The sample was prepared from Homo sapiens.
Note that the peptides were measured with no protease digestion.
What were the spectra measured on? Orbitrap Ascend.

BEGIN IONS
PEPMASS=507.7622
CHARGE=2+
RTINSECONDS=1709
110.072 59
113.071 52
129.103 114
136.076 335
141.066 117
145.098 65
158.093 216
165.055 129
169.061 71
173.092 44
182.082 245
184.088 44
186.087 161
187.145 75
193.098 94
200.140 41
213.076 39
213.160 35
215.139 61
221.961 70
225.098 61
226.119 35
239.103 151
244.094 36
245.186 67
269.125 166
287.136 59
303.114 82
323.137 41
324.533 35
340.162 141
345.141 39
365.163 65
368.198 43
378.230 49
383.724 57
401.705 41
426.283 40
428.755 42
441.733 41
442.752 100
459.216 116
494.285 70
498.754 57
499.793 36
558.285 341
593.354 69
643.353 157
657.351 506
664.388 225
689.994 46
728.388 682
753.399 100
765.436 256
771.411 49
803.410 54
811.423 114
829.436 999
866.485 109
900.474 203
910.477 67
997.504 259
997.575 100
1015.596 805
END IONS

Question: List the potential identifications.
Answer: NATAVVRHM[Oxidation] (near certain, 98%)

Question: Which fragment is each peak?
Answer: 110.072 immonium H, 145.098 internal AT-CO, 158.093 a2, 169.061 b2-NH3, 173.092 internal AT, 186.087 b2, 269.125 b3-H2O, 287.136 b3, 303.114 y2, 340.162 b4-H2O, 426.283 internal AVVR, 441.733 y8-H2O^2, 459.216 y3, 494.285 y4-CH4SO, 498.754 precursor-H2O^2, 558.285 y4, 593.354 y5-CH4SO, 657.351 y5, 664.388 y6-CH4SO, 728.388 y6, 765.436 y7-CH4SO, 811.423 y7-H2O, 829.436 y7, 900.474 y8

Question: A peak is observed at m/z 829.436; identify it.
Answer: Ion: y7. m/z: 829.436. Corresponds to the last 7 residues (TAVVRHM), charge 1+.

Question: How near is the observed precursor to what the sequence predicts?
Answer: The error is +2.2 ppm relative to the theoretical m/z of 507.7611.

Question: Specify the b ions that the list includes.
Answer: b2 and b3.

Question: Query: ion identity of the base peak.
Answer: The peak at m/z 829.436 is assigned to y7, which represents the last 7 residues (TAVVRHM), charge 1+.